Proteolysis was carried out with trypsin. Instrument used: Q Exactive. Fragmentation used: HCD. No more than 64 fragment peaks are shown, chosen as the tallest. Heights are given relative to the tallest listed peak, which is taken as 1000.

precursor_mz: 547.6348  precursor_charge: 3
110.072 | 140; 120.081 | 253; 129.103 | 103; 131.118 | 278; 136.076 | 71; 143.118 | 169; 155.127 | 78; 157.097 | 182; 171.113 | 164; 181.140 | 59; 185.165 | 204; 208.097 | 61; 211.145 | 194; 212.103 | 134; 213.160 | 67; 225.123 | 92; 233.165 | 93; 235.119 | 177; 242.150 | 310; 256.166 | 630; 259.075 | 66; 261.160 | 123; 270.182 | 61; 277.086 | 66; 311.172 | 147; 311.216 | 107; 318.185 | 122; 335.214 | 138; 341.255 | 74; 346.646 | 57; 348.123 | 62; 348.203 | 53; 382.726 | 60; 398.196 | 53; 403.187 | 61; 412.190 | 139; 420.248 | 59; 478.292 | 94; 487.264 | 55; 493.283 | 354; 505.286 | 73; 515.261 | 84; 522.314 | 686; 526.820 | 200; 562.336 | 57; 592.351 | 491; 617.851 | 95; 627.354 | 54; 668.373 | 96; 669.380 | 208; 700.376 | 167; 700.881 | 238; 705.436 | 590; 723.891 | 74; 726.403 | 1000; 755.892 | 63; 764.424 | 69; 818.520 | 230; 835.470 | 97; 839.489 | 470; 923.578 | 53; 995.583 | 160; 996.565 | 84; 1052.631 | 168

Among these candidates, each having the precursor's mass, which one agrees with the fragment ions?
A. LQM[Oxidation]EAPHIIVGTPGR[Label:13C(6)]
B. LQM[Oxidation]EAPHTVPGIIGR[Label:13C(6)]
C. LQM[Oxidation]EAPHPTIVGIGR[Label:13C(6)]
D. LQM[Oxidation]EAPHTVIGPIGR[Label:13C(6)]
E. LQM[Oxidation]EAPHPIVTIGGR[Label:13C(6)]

Answer: A
Compare the matched b and y ions: 13 for A, 9 for B, 9 for C, 9 for D and 9 for E.

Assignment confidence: 99%
Annotated peaks: [(110.072, "imm(H)"), (181.140, "y1+"), (225.123, "b2-NH3+"), (242.150, "b2+"), (270.182, "int. IVG"), (318.185, "y3-NH3+"), (335.214, "y3+"), (348.123, "int. M[Oxidation]EA"), (348.203, "int. PHI"), (403.187, "b7-H2O++"), (412.190, "b7++"), (478.292, "y9++"), (493.283, "y5+"), (526.820, "y10++"), (562.336, "y11++"), (592.351, "y6+"), (617.851, "y12-H2O++"), (668.373, "y13-CH4SO++"), (700.376, "y13++"), (700.881, "y13++ isotope"), (705.436, "y7+"), (755.892, "y14-NH3++"), (818.520, "y8+"), (1052.631, "y10+")]